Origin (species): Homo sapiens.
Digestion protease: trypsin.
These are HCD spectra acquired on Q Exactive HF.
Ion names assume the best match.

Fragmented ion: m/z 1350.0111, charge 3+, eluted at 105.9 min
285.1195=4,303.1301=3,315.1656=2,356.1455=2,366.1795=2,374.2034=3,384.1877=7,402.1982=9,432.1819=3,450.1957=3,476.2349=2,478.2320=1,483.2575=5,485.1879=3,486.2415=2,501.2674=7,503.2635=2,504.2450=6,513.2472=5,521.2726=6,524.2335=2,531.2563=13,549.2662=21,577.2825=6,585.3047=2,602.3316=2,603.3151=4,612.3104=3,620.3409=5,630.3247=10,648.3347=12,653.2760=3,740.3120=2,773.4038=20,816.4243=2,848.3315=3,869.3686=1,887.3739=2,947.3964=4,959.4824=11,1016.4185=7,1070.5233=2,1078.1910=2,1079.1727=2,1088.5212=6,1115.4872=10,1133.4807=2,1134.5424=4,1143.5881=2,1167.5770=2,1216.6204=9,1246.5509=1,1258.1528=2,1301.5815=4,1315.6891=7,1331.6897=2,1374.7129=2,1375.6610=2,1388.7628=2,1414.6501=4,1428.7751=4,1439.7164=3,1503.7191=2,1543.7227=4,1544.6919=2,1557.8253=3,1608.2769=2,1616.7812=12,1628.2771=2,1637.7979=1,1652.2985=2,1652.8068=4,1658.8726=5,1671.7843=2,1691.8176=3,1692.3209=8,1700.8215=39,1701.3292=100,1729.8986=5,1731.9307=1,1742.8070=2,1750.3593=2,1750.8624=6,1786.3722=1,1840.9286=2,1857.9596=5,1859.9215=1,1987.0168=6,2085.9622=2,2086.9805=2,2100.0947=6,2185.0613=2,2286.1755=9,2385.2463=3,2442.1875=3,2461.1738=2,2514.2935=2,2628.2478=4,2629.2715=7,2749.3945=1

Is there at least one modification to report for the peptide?
None to report.

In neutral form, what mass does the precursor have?
The neutral mass is 4047.011 Da, from (m/z − 1.00728) × 3.

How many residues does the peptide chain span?
36 residues.

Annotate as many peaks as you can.
1701.3292 -> y29^2 isotope, 1700.8215 -> y29^2, 549.2662 -> b6, 773.4038 -> y7, 531.2563 -> b6-H2O, 648.3347 -> b7, 1616.7812 -> y27^2, 959.4824 -> y8, 630.3247 -> b7-H2O, 1216.6204 -> y10, 2286.1755 -> y19, 1692.3209 -> y29-NH3^2, 1315.6891 -> y11, 1750.8624 -> y30^2 isotope, 1088.5212 -> y9, 1987.0168 -> y17, 2100.0947 -> y18, 521.2726 -> a6, 577.2825 -> y5, 620.3409 -> a7, 1729.8986 -> y15, 1857.9596 -> y16, 1658.8726 -> y14, 1428.7751 -> y12, 1652.8068 -> y28^2 isotope, 303.1301 -> internal SGSA, 653.2760 -> internal PAPEEE, 485.1879 -> internal PEEE, 2385.2463 -> y20, 1691.8176 -> y29-H2O^2, 1557.8253 -> y13, 356.1455 -> internal PEE, 1143.5881 -> y19^2, 315.1656 -> internal GSAV, 1840.9286 -> y16-NH3, 1608.2769 -> y27-NH3^2, 1070.5233 -> y9-H2O, 1750.3593 -> y30^2, 1652.2985 -> y28^2, 476.2349 -> y4, 2514.2935 -> y21, 524.2335 -> internal PAPEE, 816.4243 -> b9, 478.2320 -> b5

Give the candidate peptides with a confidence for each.
VFSGSAVPAPEEESFEVWLEQATEIVKEWPVTEAEK (probable, 90%)

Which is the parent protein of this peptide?
Paraneoplastic antigen Ma2 (PNMA2, Q9UL42), residues 167 to 202.

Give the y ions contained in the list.
y4, y5, y7, y8, y9, y10, y11, y12, y13, y14, y15, y16, y17, y18, y19, y20, y21, y27, y28, y29 and y30.